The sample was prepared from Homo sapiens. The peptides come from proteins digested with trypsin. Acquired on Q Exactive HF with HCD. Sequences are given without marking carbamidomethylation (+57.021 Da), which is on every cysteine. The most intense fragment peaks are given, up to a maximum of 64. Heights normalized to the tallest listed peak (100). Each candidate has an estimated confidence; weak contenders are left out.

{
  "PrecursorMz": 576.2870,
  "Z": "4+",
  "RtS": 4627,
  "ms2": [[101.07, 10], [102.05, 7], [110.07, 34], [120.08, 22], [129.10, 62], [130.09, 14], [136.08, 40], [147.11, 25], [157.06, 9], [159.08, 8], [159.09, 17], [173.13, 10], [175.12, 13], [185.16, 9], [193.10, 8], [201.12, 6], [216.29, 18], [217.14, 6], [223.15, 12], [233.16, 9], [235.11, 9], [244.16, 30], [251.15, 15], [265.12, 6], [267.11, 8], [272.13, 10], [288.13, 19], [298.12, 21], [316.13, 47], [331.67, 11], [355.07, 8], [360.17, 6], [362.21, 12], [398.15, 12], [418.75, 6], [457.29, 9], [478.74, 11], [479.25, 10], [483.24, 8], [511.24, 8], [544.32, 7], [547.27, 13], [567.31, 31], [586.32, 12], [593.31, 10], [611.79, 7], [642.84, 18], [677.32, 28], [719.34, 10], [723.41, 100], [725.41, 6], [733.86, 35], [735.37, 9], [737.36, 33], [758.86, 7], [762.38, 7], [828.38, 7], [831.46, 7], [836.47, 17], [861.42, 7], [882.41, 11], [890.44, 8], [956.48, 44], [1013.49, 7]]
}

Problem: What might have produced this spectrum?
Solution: HILDGGSGVIMEHPGEESPGRK, confident

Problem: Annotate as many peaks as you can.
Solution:
147.11  y1
457.29  y4
544.32  y5
956.48  y9
478.74  y9++
547.27  y10++
611.79  y11++
677.32  y12++
733.86  y13++
251.15  b2
737.36  b8
719.34  b21+++
129.10  y1-H2O
130.09  y1-NH3
331.67  b7-H2O++
360.17  b8-H2O++
223.15  a2
398.15  int MEH
511.24  int IMEH
102.05  immonium E
110.07  immonium H

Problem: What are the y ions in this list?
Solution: y1, y4, y5, y9, y10, y11, y12 and y13.

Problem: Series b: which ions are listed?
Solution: b2, b8 and b21.

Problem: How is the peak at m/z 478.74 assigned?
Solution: m/z 478.74 = y9++; the last 9 residues (PGEESPGRK), charge 2+.